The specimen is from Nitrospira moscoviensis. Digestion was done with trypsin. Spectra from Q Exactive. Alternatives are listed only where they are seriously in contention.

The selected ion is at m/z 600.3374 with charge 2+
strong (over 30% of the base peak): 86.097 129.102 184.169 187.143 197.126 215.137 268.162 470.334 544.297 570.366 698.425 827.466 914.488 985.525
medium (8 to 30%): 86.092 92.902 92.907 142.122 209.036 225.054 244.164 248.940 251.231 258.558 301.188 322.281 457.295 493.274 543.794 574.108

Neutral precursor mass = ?
1198.660 Da; that is (m/z − 1.00728) times 2.

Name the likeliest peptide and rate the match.
ITASEGAGRLPK (0.99)

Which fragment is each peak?
imm(L/I) (86.10), y1-H2O (129.10), a2 (187.14), b2-H2O (197.13), b2 (215.14), y2 (244.16), b3-H2O (268.16), y10^2 (493.27), y11^2 (543.79), y11^2+i (544.30), y5 (570.37), y7 (698.43), y8 (827.47), y9 (914.49), y10 (985.53)